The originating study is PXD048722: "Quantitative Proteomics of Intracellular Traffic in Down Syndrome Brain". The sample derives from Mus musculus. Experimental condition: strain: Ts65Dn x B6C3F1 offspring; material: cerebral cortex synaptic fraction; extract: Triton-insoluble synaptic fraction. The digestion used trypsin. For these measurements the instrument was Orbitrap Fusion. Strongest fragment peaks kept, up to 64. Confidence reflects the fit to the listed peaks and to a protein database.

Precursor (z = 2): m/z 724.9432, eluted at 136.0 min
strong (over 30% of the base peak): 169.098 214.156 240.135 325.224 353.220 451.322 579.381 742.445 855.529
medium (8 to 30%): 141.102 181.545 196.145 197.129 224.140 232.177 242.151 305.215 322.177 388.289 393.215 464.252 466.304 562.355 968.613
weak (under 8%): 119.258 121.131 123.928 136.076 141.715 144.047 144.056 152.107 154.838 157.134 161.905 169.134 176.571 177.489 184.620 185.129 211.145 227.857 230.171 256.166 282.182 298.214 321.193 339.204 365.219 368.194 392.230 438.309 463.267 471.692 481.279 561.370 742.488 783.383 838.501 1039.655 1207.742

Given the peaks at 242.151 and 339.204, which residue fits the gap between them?
With a residue mass of 97.053, proline (P) matches the gap of 97.053.

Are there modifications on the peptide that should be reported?
Modified: yes (a TMTpro tag on K10).

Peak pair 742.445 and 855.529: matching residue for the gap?
Observed difference: 113.084. Matching residue: leucine or isoleucine (L/I). Residue mass: 113.084.

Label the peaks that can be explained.
451.322 = y(1) +K[+304.2071] | 579.381 = y(2) +Q | 742.445 = y(3) +Y | 855.529 = y(4) +L | 968.613 = y(5) +I | 1039.655 = y(6) +A | 1207.742 = y(8) +PA | 242.151 = b(2) +QL | 339.204 = b(3) +P | 481.279 = b(5) +AA | 561.370 = y(2)-18 | 562.355 = y(2)-17 | 838.501 = y(4)-17 | 224.140 = b(2)-18 | 321.193 = b(3)-18 | 322.177 = b(3)-17 | 392.230 = b(4)-18 | 393.215 = b(4)-17 | 463.267 = b(5)-18 | 464.252 = b(5)-17 | 214.156 = a(2) | 141.102 = internal PA-28 | 157.134 = internal AI-28 | 169.098 = internal PA | 185.129 = internal AI | 211.145 = internal LP | 240.135 = internal PAA | 256.166 = internal AAI | 282.182 = internal LPA | 298.214 = internal AIL | 353.220 = internal LPAA | 466.304 = internal PAAIL | 136.076 = immonium Y | 305.215 = intact tag

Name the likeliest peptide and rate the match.
QLPAAILYQK[+304.2071]
Match confidence: 0.99
Not ruled out: none found

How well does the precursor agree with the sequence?
The calculated m/z is 724.9434, so the error is -0.3 ppm.

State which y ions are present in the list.
y1, y2, y3, y4, y5, y6 and y8.